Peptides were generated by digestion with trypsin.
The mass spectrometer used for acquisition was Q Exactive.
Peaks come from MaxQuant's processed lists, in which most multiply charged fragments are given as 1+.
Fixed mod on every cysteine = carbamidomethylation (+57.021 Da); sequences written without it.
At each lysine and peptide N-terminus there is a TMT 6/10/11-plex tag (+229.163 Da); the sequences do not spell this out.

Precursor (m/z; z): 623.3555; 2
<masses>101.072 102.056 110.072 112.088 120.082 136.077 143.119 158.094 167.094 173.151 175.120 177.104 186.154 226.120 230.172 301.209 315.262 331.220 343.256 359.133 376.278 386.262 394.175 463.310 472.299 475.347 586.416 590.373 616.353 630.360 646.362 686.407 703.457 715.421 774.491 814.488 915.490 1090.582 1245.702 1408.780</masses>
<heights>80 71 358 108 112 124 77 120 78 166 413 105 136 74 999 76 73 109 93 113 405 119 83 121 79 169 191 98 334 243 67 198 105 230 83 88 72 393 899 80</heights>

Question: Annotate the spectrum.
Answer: y1 = 175.120 | y6 = 630.360 | y9 = 915.490 | b1 = 331.220 | b4 = 616.353 | b5 = 715.421 | b6 = 814.488 | y1-17 = 158.094 | p = 1245.702 | immonium E = 102.056 | immonium R-17 = 112.088 | intact tag = 230.172

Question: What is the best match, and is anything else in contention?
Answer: TVADVVAGER [very strong]

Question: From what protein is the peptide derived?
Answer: Protein HflC (hflC1, Q0K970), residues 132 to 141.

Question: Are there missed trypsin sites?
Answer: Count: 0.

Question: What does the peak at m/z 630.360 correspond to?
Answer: m/z 630.360 represents y6, namely the last 6 residues (VVAGER), charge 1+.

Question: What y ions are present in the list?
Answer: y1, y6 and y9.